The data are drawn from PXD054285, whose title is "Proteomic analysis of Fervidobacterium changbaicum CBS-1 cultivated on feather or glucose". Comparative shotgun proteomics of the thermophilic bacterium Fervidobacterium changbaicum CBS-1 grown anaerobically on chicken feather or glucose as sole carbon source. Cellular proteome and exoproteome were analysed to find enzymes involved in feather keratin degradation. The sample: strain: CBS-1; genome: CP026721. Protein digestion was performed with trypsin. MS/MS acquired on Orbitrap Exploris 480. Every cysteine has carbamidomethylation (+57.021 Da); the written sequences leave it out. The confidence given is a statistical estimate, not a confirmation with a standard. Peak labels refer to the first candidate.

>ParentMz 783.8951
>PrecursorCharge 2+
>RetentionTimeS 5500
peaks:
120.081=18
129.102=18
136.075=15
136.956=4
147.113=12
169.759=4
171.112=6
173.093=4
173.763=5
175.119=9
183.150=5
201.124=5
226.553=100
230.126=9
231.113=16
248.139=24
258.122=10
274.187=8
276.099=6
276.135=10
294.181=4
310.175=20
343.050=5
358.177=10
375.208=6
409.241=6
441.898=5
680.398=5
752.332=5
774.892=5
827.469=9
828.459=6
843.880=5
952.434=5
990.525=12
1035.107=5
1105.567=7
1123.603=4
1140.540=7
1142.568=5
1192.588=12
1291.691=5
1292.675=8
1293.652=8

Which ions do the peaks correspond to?
m/z 120.081: immonium F
m/z 129.102: y1-H2O
m/z 136.075: immonium Y
m/z 147.113: y1
m/z 171.112: internal GL
m/z 248.139: a2
m/z 258.122: b2-H2O
m/z 276.135: b2
m/z 310.175: y2
m/z 358.177: b3-NH3
m/z 375.208: b3
m/z 409.241: y3
m/z 680.398: y6
m/z 774.892: parent-H2O²⁺
m/z 827.469: y7
m/z 990.525: y8
m/z 1105.567: y9
m/z 1140.540: b10-H2O
m/z 1192.588: y10

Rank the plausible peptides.
1) QFVSDYFTGLVYK, probability 99%

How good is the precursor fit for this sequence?
Calculation gives m/z 783.8956, hence an error of -0.6 ppm.

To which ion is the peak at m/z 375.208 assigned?
What appears at m/z 375.208 is b3, namely the first 3 residues (QFV), charge 1+.

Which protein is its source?
Uncharacterized protein (CBS1_07155, A0AAE5XCQ6), residues 107 to 119.